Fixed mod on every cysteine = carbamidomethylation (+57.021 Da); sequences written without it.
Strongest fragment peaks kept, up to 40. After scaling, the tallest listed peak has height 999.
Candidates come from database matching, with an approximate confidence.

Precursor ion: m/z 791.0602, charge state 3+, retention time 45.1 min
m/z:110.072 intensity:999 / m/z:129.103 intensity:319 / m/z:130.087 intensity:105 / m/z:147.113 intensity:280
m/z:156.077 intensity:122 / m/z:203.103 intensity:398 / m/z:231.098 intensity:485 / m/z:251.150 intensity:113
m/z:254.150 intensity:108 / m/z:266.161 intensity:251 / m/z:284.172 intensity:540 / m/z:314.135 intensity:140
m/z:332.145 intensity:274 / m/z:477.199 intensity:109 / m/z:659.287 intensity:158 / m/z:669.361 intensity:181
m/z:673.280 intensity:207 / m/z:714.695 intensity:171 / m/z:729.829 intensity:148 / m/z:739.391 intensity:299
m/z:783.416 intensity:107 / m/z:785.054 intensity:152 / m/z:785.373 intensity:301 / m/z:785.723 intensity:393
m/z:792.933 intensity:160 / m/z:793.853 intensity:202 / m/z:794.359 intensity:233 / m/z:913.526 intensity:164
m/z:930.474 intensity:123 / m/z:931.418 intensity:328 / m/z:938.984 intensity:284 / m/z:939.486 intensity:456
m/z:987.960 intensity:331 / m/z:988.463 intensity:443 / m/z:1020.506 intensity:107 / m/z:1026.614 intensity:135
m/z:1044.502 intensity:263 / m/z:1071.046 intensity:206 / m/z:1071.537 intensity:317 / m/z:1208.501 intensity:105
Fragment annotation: 147.113 y1, 284.172 y2, 913.526 y7, 1026.614 y8, 938.984 y15++, 1020.506 y16++, 1071.046 y17++, 231.098 b2, 332.145 b3, 1208.501 b10, 673.280 b11++, 729.829 b12++, 793.853 b13++, 931.418 b15++, 987.960 b16++, 1044.502 b17++, 129.103 y1-H2O, 130.087 y1-NH3, 266.161 y2-H2O, 930.474 y15-NH3++, 314.135 b3-H2O, 477.199 b4-H2O, 203.103 a2, 785.054 precursor-H2O+++, 251.150 HL internal, 110.072 Imm-H, 794.359 b13++ 13C, 939.486 y15++ 13C, 988.463 b16++ 13C
Possible peptides:
  TETYPDRGQCHLQFQLIHK, 99%
Modifications: only the fixed ones
Calculated mass: 2370.1539 Da
Protein: Protein unc-13 homolog D (UNC13D, Q70J99)
Protein positions: 267-285
Neutral mass: 2370.159 Da
Stretches of unproven order: T1-E2, P5-C10, F14-Q15

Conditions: Sample origin: Homo sapiens. enzyme=trypsin. Ion dissociation was performed by HCD.